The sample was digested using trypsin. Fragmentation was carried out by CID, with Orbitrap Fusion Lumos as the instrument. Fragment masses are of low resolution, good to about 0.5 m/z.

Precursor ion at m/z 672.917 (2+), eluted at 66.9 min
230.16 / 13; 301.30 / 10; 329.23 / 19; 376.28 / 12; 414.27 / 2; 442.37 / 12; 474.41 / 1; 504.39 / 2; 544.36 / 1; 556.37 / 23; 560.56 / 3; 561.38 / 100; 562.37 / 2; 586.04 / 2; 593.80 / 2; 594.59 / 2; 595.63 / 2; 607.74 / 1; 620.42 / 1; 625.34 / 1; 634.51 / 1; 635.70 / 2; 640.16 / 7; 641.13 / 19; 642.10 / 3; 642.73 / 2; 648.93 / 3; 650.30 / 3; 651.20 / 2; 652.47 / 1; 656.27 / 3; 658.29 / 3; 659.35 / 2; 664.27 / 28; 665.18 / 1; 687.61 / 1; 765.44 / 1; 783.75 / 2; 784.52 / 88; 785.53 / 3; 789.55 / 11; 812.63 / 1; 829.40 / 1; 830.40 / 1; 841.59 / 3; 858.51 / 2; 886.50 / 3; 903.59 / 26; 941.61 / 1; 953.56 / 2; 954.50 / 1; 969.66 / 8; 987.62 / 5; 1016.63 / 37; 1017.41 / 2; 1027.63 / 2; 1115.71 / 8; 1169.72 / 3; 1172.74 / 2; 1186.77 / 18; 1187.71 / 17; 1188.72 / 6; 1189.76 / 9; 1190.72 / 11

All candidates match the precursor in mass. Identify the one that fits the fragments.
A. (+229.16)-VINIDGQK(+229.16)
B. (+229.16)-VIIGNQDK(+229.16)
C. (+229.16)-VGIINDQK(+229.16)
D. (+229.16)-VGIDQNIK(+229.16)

A, that is, (+229.16)-VINIDGQK(+229.16). Matched b and y fragment ions: 12 for A, 6 for B, 6 for C and 4 for D.

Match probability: 0.99
Labelled peaks: a1 = 301.30; b1 = 329.23; y1 = 376.28; a2 = 414.27; b2 = 442.37; y2 = 504.39; b3 = 556.37; y3 = 561.38; y3 13C = 562.37; y4-H2O = 658.29; p-H2O++ = 664.27; b5 = 784.52; b5 13C = 785.53; y5 = 789.55; b6 = 841.59; y6-NH3 = 886.50; y6 = 903.59; b7 = 969.66; y7 = 1016.63